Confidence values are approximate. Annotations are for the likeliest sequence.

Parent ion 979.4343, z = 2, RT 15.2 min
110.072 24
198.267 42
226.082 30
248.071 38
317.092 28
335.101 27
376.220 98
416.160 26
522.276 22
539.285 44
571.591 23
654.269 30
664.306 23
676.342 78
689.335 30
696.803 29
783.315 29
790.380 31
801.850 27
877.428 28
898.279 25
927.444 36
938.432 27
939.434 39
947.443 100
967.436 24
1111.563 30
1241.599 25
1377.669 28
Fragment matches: 376.220 y3 | 539.285 y4 | 676.342 y5 | 790.380 y6 | 927.444 y7 | 1111.563 y9 | 1377.669 y11 | 689.335 y11++ | 248.071 b2 | 335.101 b3 | 317.092 b3-H2O | 416.160 b4-H2O | 654.269 b6-CH4SO | 967.436 b9-CH4SO | 783.315 b13-NH3++ | 947.443 p-CH4SO++ | 110.072 H immonium
Best match: SC(cam)SVM(ox)HEALHNHYTQK
Assignment confidence: 99%
PTMs: carbamidomethylation on C2 and oxidation on M5; Cleavages seen: 9 of 15

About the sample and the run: The sample was taken from Homo sapiens. The study asks whether elexacaftor/tezacaftor/ivacaftor (ETI) modulator therapy shifts the cystic fibrosis sputum proteome toward health. Sputum from people with cystic fibrosis was sampled before and after starting ETI and compared with sputum from healthy volunteers and with repeat samples from patients not eligible for ETI, using label-free proteomics. Sample details: material: sputum. Digestion of the proteins employed trypsin. Mass spectrometer: Q Exactive HF.